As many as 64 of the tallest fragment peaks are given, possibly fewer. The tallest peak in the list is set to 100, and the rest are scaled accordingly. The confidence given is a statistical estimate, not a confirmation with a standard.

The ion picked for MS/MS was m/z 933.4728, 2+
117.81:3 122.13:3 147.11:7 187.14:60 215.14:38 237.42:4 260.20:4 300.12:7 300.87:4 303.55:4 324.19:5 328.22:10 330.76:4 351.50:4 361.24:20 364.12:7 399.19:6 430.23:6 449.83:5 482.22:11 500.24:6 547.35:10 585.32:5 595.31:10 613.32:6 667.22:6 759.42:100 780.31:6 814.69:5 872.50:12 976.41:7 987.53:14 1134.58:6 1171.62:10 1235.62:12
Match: TILSSETM[+15.9949]DIPDSVTIK
Est. probability: 99%
Other candidates: none
PTMs: oxidation on M8
Formula: C79H136N18O31S
Calculated monoisotopic mass: 1864.9340 Da
Error: -1.6 ppm
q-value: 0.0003
Order not shown by the fragments: T1-I2, S4-E6, P11-D12, S13-V14
Explained peaks:
ion	m/z
y1	147.11
a2	187.14
b2	215.14
y2	260.20
internal PDS	300.12
b3	328.22
y3	361.24
internal TM[+15.9949]D	364.12
internal PDSV	399.19
internal PDSVT	500.24
y5	547.35
b6-H2O	613.32
y7	759.42
y8	872.50
y9	987.53
y10	1134.58
y11-CH4SO	1171.62
y11	1235.62

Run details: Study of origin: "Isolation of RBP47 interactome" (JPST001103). This sample is of Arabidopsis thaliana origin. The study asks whether the stress granule protein TSN acts as a scaffold for stress granule composition in Arabidopsis. GFP-RBP47 protein complexes were immunoprecipitated from leaves of wild-type and tsn1 tsn2 double knockout plants under normal (23°C) or heat stress (39°C, 60 min) conditions. Free-GFP plants were the control, with two biological replicates. Experimental condition: material: leaf; extract: anti-GFP immunoprecipitate, on-bead tryptic digest. Enzyme used for proteolysis: trypsin. Spectra from LTQ Orbitrap.